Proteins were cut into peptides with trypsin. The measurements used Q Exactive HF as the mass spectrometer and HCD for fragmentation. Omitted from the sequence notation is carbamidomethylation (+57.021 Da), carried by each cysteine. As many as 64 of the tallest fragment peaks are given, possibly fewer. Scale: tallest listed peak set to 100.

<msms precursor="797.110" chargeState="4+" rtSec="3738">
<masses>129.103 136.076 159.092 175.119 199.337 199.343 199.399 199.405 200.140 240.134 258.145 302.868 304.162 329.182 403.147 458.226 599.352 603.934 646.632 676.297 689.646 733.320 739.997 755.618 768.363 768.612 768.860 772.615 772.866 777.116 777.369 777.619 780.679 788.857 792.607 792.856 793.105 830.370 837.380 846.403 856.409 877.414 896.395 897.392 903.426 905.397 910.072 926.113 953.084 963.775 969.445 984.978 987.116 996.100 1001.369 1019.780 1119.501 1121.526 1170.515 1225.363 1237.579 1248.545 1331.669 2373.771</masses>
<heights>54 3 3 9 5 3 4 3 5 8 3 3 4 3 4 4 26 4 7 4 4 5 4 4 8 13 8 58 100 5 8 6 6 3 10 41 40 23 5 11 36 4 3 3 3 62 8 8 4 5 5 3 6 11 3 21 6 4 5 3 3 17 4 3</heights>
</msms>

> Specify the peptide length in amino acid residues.
Length: 29 residues.

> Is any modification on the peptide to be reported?
Yes, phosphorylation on S24.

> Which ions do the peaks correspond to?
- 175.119: y1
- 304.162: y2
- 599.352: y5
- 897.392: y7
- 905.397: y16(2+)
- 603.934: y16(3+)
- 969.445: y17(2+)
- 646.632: y17(3+)
- 689.646: y18(3+)
- 1170.515: y21(2+)
- 780.679: y21(3+)
- 837.380: y23(3+)
- 910.072: y25(3+)
- 953.084: y26(3+)
- 996.100: y27(3+)
- 1019.780: y28(3+)
- 200.140: b2
- 329.182: b3
- 458.226: b4
- 676.297: b6
- 733.320: b7
- 846.403: b8
- 903.426: b9
- 1119.501: b11
- 1248.545: b12
- 856.409: y16-H3PO4(2+)
- 896.395: y16-H2O(2+)
- 984.978: y18-H3PO4(2+)
- 1121.526: y21-H3PO4(2+)
- 772.615: precursor-H3PO4(4+)
- 792.607: precursor-H2O(4+)
- 792.856: precursor-NH3(4+)
- 240.134: int EK-H2O
- 258.145: int EK
- 403.147: int GSEE
- 772.866: precursor-H3PO4(4+) iso1
- 793.105: precursor-NH3(4+) iso1

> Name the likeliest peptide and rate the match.
KAEESMGIGSEEKPGTGRDEAEMS[Phospho]PVVER
Conf.: 98%
Alternatives: none found

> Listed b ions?
b2, b3, b4, b6, b7, b8, b9, b11 and b12.

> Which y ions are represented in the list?
y1, y2, y5, y7, y16, y17, y18, y21, y23, y25, y26, y27 and y28.

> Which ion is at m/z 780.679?
m/z 780.679, ion y21(3+), the last 21 residues (GSEEKPGTGRDEAEMSPVVER), charge 3+.

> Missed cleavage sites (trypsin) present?
2 missed, following K1 and R18.